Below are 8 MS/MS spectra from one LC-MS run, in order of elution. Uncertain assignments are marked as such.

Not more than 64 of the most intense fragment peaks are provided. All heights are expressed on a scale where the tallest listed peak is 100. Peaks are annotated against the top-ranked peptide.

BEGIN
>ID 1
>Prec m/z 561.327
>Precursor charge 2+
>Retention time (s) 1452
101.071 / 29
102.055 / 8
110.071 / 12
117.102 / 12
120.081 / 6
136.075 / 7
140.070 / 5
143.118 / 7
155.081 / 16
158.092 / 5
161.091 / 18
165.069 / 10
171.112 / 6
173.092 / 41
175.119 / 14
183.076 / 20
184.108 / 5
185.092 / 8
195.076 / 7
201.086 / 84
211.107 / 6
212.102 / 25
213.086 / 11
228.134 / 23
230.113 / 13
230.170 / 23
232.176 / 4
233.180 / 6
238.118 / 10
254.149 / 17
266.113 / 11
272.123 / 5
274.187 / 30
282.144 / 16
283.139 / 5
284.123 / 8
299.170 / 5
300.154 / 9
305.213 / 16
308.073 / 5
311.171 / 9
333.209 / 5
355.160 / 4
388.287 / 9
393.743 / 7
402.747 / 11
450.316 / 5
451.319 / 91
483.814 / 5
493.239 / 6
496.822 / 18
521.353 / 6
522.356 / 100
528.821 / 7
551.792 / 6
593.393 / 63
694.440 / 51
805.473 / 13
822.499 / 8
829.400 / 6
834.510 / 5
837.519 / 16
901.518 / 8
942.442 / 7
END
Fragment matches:
m/z 101.071: imm. Q
m/z 102.055: a1
m/z 143.118: int AV-CO
m/z 171.112: int AV
m/z 173.092: a2
m/z 183.076: b2-H2O
m/z 201.086: b2
m/z 212.102: int QT-H2O
m/z 228.134: int VQ
m/z 230.113: int QT
m/z 282.144: b3-H2O
m/z 299.170: int AVQ
m/z 300.154: b3
m/z 305.213: whole tag
m/z 402.747: y5-H2O 2+
m/z 451.319: y1
m/z 522.356: y2
m/z 593.393: y3
m/z 694.440: y4
m/z 805.473: y5-NH3
m/z 822.499: y5
Best candidate: EAVQTAAK[TMTpro]
ID confidence: 0.99

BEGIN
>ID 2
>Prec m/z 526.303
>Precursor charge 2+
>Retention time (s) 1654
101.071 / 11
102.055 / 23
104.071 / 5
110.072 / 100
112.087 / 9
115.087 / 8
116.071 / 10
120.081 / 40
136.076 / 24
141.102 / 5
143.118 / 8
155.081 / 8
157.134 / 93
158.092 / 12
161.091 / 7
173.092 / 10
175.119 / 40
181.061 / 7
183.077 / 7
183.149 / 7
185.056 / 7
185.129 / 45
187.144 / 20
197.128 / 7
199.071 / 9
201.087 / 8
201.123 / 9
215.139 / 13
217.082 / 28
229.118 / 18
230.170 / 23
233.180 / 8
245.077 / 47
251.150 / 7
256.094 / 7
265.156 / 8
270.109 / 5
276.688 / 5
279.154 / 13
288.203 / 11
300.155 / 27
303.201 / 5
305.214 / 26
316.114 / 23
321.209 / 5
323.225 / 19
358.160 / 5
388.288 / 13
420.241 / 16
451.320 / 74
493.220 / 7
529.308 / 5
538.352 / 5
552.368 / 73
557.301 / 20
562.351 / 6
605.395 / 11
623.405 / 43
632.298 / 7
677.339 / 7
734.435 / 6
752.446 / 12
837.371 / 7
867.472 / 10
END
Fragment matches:
m/z 102.055: imm. E
m/z 157.134: a2
m/z 185.129: b2
m/z 300.155: b3
m/z 305.214: whole tag
m/z 316.114: int DEA
m/z 358.160: int LDE
m/z 451.320: y1
m/z 552.368: y2
m/z 605.395: y3-H2O
m/z 623.405: y3
m/z 734.435: y4-H2O
m/z 752.446: y4
m/z 867.472: y5
Best candidate: ALDEATK[TMTpro]
ID confidence: 0.99

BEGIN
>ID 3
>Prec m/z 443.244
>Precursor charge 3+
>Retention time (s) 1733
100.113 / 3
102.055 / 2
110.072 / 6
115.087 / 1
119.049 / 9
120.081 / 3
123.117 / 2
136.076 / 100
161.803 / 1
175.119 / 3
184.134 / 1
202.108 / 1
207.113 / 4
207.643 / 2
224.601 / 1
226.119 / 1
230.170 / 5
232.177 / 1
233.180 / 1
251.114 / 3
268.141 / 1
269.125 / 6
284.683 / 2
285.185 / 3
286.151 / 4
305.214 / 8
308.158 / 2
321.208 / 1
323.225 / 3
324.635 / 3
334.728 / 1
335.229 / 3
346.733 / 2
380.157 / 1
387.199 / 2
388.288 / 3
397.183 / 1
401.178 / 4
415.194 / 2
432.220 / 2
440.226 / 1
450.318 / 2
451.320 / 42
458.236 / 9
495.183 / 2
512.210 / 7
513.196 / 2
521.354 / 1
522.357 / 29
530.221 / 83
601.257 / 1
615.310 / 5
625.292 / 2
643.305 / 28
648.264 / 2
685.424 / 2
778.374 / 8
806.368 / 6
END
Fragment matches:
m/z 102.055: a1
m/z 136.076: imm. Y
m/z 268.141: b2-H2O
m/z 269.125: b2-NH3
m/z 286.151: b2
m/z 305.214: whole tag
m/z 387.199: a3
m/z 397.183: b3-H2O
m/z 401.178: int RED
m/z 415.194: b3
m/z 451.320: y1
m/z 512.210: b4-H2O
m/z 513.196: b4-NH3
m/z 522.357: y2
m/z 530.221: b4
m/z 615.310: a5
m/z 625.292: b5-H2O
m/z 643.305: b5
m/z 685.424: y3
m/z 778.374: a6
m/z 806.368: b6
Best candidate: EREDLYAK[TMTpro]
ID confidence: 0.99

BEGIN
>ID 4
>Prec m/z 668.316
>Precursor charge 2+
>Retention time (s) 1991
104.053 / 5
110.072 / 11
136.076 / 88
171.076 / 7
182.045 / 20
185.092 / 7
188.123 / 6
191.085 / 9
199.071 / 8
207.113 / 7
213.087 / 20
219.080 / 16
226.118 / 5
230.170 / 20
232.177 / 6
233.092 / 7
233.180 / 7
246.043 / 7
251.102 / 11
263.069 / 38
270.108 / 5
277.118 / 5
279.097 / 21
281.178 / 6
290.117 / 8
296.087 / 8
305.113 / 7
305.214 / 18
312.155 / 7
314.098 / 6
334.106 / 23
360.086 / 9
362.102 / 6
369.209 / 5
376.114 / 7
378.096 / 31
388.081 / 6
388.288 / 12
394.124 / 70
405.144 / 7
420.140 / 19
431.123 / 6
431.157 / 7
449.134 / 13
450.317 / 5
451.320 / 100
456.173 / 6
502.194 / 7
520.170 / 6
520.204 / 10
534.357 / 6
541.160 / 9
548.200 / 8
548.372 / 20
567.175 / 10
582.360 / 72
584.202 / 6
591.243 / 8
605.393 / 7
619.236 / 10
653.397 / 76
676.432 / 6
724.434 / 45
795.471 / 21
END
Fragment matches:
m/z 104.053: imm. M
m/z 136.076: imm. Y
m/z 191.085: int M[Oxidation]A-CO
m/z 219.080: int M[Oxidation]A
m/z 251.102: a2
m/z 263.069: int DM[Oxidation]
m/z 279.097: b2
m/z 290.117: int M[Oxidation]AA
m/z 305.214: whole tag
m/z 334.106: int DM[Oxidation]A
m/z 376.114: b3-H2O
m/z 378.096: int DDM[Oxidation]
m/z 394.124: b3
m/z 405.144: int DM[Oxidation]AA
m/z 449.134: int DDM[Oxidation]A
m/z 451.320: y1
m/z 541.160: b4
m/z 548.200: b5-CH4SO
m/z 582.360: y2
m/z 619.236: b6-CH4SO
m/z 653.397: y3
m/z 724.434: y4
m/z 795.471: y5
Best candidate: YDDM[Oxidation]AAAMK[TMTpro]
ID confidence: 0.99

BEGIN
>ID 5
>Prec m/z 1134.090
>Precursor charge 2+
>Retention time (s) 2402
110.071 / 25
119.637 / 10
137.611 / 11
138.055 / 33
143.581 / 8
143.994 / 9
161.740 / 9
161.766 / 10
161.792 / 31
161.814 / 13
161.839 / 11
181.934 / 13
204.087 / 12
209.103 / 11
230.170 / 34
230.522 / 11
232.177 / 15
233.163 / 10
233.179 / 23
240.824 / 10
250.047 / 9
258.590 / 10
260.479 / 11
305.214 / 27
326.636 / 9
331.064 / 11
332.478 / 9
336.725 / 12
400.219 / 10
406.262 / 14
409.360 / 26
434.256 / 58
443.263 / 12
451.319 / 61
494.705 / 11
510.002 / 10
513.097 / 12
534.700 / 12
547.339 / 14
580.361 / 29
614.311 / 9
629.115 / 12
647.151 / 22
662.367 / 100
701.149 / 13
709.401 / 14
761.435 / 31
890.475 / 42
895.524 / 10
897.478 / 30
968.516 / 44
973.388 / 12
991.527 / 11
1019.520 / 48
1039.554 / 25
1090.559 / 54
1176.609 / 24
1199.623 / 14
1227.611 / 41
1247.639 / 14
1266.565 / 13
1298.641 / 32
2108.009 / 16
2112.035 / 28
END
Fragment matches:
m/z 110.071: imm. H
m/z 209.103: int AH
m/z 305.214: whole tag
m/z 406.262: a1
m/z 434.256: b1
m/z 451.319: y1
m/z 547.339: b2
m/z 580.361: y2
m/z 614.311: b8 2+
m/z 662.367: b3
m/z 709.401: y3
m/z 761.435: b4
m/z 890.475: b5
m/z 897.478: y5
m/z 968.516: y6
m/z 991.527: a6
m/z 1019.520: b6
m/z 1039.554: y7
m/z 1090.559: b7
m/z 1176.609: y8
m/z 1199.623: a8
m/z 1227.611: b8
m/z 1247.639: y9
m/z 1298.641: b9
Best candidate: [TMTpro]-ELDVEEAHAASTEEK[TMTpro] selected as M+1
ID confidence: 0.99

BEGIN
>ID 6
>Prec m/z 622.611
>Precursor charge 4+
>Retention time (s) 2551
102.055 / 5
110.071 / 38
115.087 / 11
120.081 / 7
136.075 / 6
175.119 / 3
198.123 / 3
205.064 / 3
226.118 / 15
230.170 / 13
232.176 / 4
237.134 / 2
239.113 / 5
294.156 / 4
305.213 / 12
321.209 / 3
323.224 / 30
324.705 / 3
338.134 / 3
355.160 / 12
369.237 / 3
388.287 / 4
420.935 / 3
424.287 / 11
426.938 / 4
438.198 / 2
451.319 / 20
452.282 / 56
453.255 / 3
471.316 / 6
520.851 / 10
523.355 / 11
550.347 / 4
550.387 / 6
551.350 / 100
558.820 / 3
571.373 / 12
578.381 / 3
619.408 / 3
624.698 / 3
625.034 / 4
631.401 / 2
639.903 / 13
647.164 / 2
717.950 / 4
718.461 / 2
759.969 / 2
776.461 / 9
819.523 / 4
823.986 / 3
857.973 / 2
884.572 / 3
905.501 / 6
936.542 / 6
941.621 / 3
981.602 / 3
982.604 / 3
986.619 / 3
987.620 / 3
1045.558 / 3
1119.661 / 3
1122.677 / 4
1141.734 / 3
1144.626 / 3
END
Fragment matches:
m/z 102.055: imm. E
m/z 110.071: imm. H
m/z 120.081: imm. F
m/z 136.075: imm. Y
m/z 175.119: y1
m/z 198.123: int PQ-CO
m/z 226.118: int PQ
m/z 237.134: int VH
m/z 239.113: int HT
m/z 294.156: int GVH
m/z 305.213: whole tag
m/z 355.160: int PQE
m/z 424.287: a1
m/z 452.282: b1
m/z 523.355: a2
m/z 551.350: b2
m/z 619.408: int SVK[TMTpro]
m/z 776.461: b4
m/z 905.501: b5
Best candidate: [TMTpro]-FVPQEMGVHTVSVK[TMTpro]YR selected as M+2
ID confidence: 0.35

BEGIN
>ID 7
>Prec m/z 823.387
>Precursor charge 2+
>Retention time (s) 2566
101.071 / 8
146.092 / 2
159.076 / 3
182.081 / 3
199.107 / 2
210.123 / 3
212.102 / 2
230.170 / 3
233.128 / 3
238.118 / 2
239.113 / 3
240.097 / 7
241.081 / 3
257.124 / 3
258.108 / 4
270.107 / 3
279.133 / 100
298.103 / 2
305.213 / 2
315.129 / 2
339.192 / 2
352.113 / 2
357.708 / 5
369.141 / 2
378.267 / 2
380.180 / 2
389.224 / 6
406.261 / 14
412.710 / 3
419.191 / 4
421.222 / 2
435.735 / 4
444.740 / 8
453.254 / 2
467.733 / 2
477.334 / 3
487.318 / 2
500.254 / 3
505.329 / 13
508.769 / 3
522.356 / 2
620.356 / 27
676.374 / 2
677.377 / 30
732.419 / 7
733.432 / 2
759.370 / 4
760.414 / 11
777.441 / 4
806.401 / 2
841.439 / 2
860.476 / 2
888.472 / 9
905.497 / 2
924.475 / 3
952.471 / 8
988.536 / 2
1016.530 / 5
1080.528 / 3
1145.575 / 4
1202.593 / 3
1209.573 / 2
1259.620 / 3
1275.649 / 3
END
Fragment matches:
m/z 101.071: imm. Q
m/z 159.076: int GT
m/z 182.081: y1
m/z 199.107: int TP
m/z 240.097: int QE-H2O
m/z 257.124: int QQ
m/z 258.108: int QE
m/z 279.133: y2
m/z 305.213: whole tag
m/z 315.129: int QEG
m/z 378.267: a1
m/z 380.180: y3
m/z 406.261: b1
m/z 419.191: y4-H2O
m/z 477.334: a2
m/z 487.318: b2-H2O
m/z 505.329: b2
m/z 620.356: b3
m/z 677.377: b4
m/z 760.414: b5-CH4SO
m/z 806.401: b5-H2O
m/z 888.472: b6-CH4SO
m/z 924.475: a6
m/z 952.471: b6
m/z 1016.530: b7-CH4SO
m/z 1080.528: b7
m/z 1145.575: b8-CH4SO
m/z 1202.593: b9-CH4SO
m/z 1209.573: b8
Best candidate: [TMTpro]-TVDGM[Oxidation]QQEGTPY
ID confidence: 0.99

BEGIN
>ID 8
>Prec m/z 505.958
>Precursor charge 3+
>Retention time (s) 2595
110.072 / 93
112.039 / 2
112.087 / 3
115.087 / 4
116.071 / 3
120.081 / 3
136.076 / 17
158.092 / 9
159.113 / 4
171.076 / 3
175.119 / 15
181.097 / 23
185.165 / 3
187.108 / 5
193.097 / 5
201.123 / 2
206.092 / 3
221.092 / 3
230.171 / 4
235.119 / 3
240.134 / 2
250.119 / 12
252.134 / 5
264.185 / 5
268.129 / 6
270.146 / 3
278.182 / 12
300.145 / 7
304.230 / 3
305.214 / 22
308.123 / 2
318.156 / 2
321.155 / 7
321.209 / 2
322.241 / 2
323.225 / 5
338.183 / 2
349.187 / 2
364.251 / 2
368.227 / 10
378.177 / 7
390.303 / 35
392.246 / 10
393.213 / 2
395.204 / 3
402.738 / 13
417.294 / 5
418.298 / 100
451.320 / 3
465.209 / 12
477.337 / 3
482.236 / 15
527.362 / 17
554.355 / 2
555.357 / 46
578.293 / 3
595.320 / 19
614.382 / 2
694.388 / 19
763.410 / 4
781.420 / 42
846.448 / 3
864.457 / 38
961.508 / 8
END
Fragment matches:
m/z 110.072: imm. H
m/z 112.087: imm. R-NH3
m/z 136.076: imm. Y
m/z 158.092: y1-NH3
m/z 159.113: int SV-CO
m/z 171.076: int T[Dehydrated]S
m/z 175.119: y1
m/z 181.097: int PT[Dehydrated]
m/z 187.108: int SV
m/z 193.097: int GY-CO
m/z 201.123: int IS
m/z 221.092: int GY
m/z 235.119: int HP
m/z 250.119: int PT[Dehydrated]S-H2O
m/z 252.134: int T[Dehydrated]SV-H2O
m/z 268.129: int PT[Dehydrated]S
m/z 270.146: int T[Dehydrated]SV
m/z 278.182: b2 2+
m/z 300.145: int HPT[Dehydrated]-H2O
m/z 305.214: whole tag
m/z 308.123: int SGY
m/z 318.156: int HPT[Dehydrated]
m/z 321.155: y2-NH3
m/z 338.183: y2
m/z 368.227: b4 2+
m/z 378.177: y3-NH3
m/z 390.303: a1
m/z 395.204: y3
m/z 402.738: b5-H2O 2+
m/z 418.298: b1
m/z 465.209: y4-NH3
m/z 482.236: y4
m/z 527.362: a2
m/z 555.357: b2
m/z 578.293: y5-NH3
m/z 595.320: y5
m/z 694.388: y6
m/z 763.410: y7-H2O
m/z 781.420: y7
m/z 846.448: y8-H2O
m/z 864.457: y8
m/z 961.508: y9
Best candidate: [TMTpro]-IHPT[Dehydrated]SVISGYR
ID confidence: 0.90

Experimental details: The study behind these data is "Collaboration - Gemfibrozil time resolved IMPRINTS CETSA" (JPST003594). Source organism: Homo sapiens. Time-resolved IMPRINTS-CETSA (thermal shift proteomics) study of PC3 prostate cancer cells treated with 1 mM gemfibrozil, to find proteins whose thermal stability changes over time after treatment. DMSO control and four treatment times (30 min, 2 h, 6 h, 12 h) in three biological replicates were TMT16-multiplexed per heating temperature and fractionated before LC-MS. The sample: strain: PC3; fraction: 18. Digest: trypsin. Peptides were fragmented with HCD and the spectra were recorded on Q Exactive.